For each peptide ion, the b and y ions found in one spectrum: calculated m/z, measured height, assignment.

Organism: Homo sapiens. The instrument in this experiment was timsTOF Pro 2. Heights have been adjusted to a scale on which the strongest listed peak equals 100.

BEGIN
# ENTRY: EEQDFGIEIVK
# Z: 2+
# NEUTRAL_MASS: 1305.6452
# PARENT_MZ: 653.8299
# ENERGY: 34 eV
Ion m/z	RA	assignment
359.265	49	y3
488.308	61	y4
502.178	20	b4
601.392	29	y5
649.246	20	b5
658.413	66	y6
805.482	100	y7
920.509	99	y8
948.395	43	b8
1048.567	57	y9
END

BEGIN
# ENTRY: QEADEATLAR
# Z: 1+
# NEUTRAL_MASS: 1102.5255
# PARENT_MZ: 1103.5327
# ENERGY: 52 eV
Ion m/z	RA	assignment
573.215	16	b5
644.252	63	b6
660.367	100	y6
846.432	16	y8
858.384	49	b8
END

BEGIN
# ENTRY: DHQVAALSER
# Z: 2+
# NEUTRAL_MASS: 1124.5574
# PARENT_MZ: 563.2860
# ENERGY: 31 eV
Ion m/z	RA	assignment
253.093	34	b2
381.152	47	b3
391.194	17	y3
480.220	13	b4
504.278	11	y4
551.257	17	b5
575.315	30	y5
622.294	11	b6
646.352	100	y6
735.378	15	b7
745.420	86	y7
873.479	45	y8
1010.538	12	y9
END

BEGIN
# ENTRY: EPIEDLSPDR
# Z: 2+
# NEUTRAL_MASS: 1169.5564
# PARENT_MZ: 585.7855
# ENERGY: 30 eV
Ion m/z	RA	assignment
290.146	15	y2
340.187	12	b3
387.199	100	y3
469.229	9	b4
474.231	84	y4
587.315	33	y5
697.340	11	b6
702.342	26	y6
784.372	6	b7
831.384	76	y7
944.468	23	y8
996.452	7	b9
END

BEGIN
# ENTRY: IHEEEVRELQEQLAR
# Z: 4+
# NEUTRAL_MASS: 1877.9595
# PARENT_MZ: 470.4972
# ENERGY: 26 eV
Ion m/z	RA	assignment
246.156	37	y2
251.150	53	b2
359.240	21	y3
380.193	25	b3
487.299	29	y4
509.235	15	b4
511.749	53	b8++
568.291	63	b9++
616.341	30	y5
632.320	100	b10++
638.278	25	b5
696.841	50	b11++
1022.490	18	b8
1135.574	58	b9
END

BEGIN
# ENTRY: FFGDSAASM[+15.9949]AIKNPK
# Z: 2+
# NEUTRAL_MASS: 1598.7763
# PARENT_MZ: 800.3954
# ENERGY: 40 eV
Ion m/z	RA	assignment
244.166	62	y2
352.166	12	b3
358.208	88	y3
467.193	100	b4
486.303	70	y4
554.225	43	b5
599.388	49	y5
625.262	52	b6
670.425	62	y6
817.460	63	y7
904.492	62	y8
975.529	55	y9
1001.403	69	b10
1046.566	43	y10
1114.487	34	b11
1133.598	13	y11
1248.625	69	y12
1305.647	52	y13
1356.625	23	b13
END

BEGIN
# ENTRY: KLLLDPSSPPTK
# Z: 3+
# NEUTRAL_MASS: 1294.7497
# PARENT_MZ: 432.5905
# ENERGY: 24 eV
Ion m/z	RA	assignment
345.213	57	y3
355.270	39	b3
357.195	51	y7++
384.237	53	b7++
442.266	51	y4
468.354	96	b4
529.298	100	y5
583.381	19	b5
616.330	56	y6
713.383	62	y7
767.466	25	b7
END

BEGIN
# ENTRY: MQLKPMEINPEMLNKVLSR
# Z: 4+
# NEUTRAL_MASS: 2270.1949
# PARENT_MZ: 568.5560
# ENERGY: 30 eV
Ion m/z	RA	assignment
260.106	30	b2
262.151	56	y2
373.190	41	b3
375.235	56	y3
415.266	22	y7++
429.714	26	b7++
474.303	33	y4
480.787	10	y8++
545.308	27	y9++
593.834	100	y10++
602.398	56	y5
650.856	25	y11++
707.398	40	y12++
716.441	66	y6
729.379	25	b6
771.919	33	y13++
829.525	47	y7
858.421	42	b7
885.966	37	y15++
960.566	26	y8
971.505	5	b8
1085.548	24	b9
1089.609	10	y9
1186.661	12	y10
1413.788	24	y12
END

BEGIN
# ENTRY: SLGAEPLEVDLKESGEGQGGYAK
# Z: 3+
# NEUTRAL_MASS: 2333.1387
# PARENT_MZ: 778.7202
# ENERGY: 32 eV
Ion m/z	RA	assignment
258.145	20	b3
458.225	75	b5
495.256	70	y5
626.843	55	b12++
680.336	69	y7
769.378	41	y15++
866.400	35	y9
938.968	78	y18++
1003.489	100	y19++
1011.499	35	b10
1039.008	28	y20++
1067.519	66	y21++
1082.475	21	y11
END

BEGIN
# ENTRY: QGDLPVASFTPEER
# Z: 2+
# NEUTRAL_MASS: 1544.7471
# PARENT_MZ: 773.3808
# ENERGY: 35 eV
Ion m/z	RA	assignment
301.114	86	b3
304.162	24	y2
414.198	58	b4
511.251	23	b5
530.257	58	y4
610.320	34	b6
631.305	61	y5
681.357	41	b7
768.389	49	b8
778.373	51	y6
865.405	83	y7
915.457	5	b9
936.442	92	y8
1016.505	22	b10
1035.510	33	y9
1132.563	100	y10
1242.600	34	b12
1360.674	13	y12
1417.696	24	y13
END

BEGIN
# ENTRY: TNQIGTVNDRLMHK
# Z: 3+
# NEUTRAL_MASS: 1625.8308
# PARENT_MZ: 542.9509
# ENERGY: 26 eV
Ion m/z	RA	assignment
216.098	6	b2
344.156	34	b3
457.237	13	y7++
457.241	9	b4
506.771	21	y8++
557.295	15	y9++
585.806	56	y10++
642.348	100	y11++
684.397	6	y5
706.377	34	y12++
763.399	16	y13++
799.424	7	y6
913.467	9	y7
1012.536	10	y8
1113.583	9	y9
1170.605	7	y10
1343.674	6	b12
END

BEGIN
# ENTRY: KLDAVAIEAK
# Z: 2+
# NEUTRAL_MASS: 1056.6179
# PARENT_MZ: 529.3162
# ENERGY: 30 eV
Ion m/z	RA	assignment
242.186	28	b2
347.193	22	y3
357.213	44	b3
428.250	36	b4
460.277	36	y4
527.319	30	b5
531.314	30	y5
598.356	51	b6
630.382	58	y6
701.419	33	y7
711.440	29	b7
816.446	100	y8
840.483	26	b8
911.520	32	b9
929.530	78	y9
END